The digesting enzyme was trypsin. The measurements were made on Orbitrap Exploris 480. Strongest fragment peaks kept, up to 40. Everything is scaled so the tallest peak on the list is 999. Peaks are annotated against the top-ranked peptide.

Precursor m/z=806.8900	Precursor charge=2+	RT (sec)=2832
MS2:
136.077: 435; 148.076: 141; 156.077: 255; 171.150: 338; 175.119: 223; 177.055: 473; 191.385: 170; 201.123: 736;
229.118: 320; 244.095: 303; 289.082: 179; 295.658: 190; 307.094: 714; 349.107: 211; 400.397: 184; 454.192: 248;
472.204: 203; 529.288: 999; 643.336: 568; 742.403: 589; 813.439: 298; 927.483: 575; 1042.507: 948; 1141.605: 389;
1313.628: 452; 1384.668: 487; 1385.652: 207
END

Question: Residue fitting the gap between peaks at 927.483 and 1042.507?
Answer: Gap: 115.024 | Match: aspartate (D) | Residue mass: 115.027

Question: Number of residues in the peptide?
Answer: Its length is 15 residues.

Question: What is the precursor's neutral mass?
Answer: Result 1611.765 Da; calc: (m/z − 1.00728) × 2.

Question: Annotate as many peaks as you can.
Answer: 175.119 = y(1); 529.288 = y(4); 643.336 = y(5); 742.403 = y(6); 813.439 = y(7); 927.483 = y(8); 1042.507 = y(9); 1313.628 = y(12); 1384.668 = y(13); 229.118 = b(2); 472.204 = b(5); 454.192 = b(5)-H2O; 201.123 = a(2); 244.095 = internal AGD

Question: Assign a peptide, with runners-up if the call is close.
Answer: EVAGDVDNAVNPAWR (confidence 99%)

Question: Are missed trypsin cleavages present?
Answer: Missed sites: 0.

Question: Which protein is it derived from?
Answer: DNA, SC005 (AO090005000347, Q2USP5, Aspergillus oryzae), residues 450 to 464.